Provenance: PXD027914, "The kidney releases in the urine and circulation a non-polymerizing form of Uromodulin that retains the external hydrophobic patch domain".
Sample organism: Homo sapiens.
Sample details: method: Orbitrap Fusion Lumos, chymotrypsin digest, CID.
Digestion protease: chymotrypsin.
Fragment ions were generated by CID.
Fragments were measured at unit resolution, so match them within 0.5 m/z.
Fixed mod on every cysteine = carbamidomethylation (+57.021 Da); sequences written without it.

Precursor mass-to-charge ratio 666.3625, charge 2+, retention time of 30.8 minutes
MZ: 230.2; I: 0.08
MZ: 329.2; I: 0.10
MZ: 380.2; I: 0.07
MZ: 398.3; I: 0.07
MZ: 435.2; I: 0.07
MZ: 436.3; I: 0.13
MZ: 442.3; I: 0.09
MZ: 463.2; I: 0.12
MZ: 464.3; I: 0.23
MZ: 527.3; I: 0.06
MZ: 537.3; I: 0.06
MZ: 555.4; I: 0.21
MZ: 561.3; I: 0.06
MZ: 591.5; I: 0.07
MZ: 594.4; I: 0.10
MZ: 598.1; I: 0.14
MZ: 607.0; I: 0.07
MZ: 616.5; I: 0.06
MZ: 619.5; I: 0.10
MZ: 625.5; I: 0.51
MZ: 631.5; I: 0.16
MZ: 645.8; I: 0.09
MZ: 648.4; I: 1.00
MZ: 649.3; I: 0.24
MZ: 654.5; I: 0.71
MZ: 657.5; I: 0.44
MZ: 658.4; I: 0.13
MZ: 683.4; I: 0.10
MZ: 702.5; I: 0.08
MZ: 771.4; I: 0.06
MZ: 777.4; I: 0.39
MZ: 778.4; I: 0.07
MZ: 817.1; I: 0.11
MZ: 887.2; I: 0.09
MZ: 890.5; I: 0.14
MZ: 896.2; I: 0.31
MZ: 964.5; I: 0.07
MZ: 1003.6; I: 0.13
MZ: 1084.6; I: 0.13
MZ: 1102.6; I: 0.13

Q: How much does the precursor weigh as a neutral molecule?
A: It is 1330.710 Da, since (m/z − 1.00728) × 2 gives that value.

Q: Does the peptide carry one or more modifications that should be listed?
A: No.

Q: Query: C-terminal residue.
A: That is threonine (T).

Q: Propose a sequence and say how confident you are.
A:
1. TQVLLGAGENTKT, probability 0.99

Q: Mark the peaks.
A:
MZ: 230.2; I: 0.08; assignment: b2
MZ: 329.2; I: 0.10; assignment: b3
MZ: 380.2; I: 0.07; assignment: y8-H2O^2
MZ: 398.3; I: 0.07; assignment: none
MZ: 435.2; I: 0.07; assignment: none
MZ: 436.3; I: 0.13; assignment: none
MZ: 442.3; I: 0.09; assignment: b4
MZ: 463.2; I: 0.12; assignment: y4
MZ: 464.3; I: 0.23; assignment: none
MZ: 527.3; I: 0.06; assignment: a5
MZ: 537.3; I: 0.06; assignment: b5-H2O
MZ: 555.4; I: 0.21; assignment: b5
MZ: 561.3; I: 0.06; assignment: none
MZ: 591.5; I: 0.07; assignment: none
MZ: 594.4; I: 0.10; assignment: b6-H2O
MZ: 598.1; I: 0.14; assignment: none
MZ: 607.0; I: 0.07; assignment: none
MZ: 616.5; I: 0.06; assignment: none
MZ: 619.5; I: 0.10; assignment: none
MZ: 625.5; I: 0.51; assignment: none
MZ: 631.5; I: 0.16; assignment: none
MZ: 645.8; I: 0.09; assignment: none
MZ: 648.4; I: 1.00; assignment: none
MZ: 649.3; I: 0.24; assignment: y6
MZ: 654.5; I: 0.71; assignment: none
MZ: 657.5; I: 0.44; assignment: parent-H2O^2
MZ: 658.4; I: 0.13; assignment: none
MZ: 683.4; I: 0.10; assignment: b7
MZ: 702.5; I: 0.08; assignment: none
MZ: 771.4; I: 0.06; assignment: none
MZ: 777.4; I: 0.39; assignment: y8
MZ: 778.4; I: 0.07; assignment: y8 isotope
MZ: 817.1; I: 0.11; assignment: none
MZ: 887.2; I: 0.09; assignment: none
MZ: 890.5; I: 0.14; assignment: y9
MZ: 896.2; I: 0.31; assignment: none
MZ: 964.5; I: 0.07; assignment: none
MZ: 1003.6; I: 0.13; assignment: y10
MZ: 1084.6; I: 0.13; assignment: b11
MZ: 1102.6; I: 0.13; assignment: y11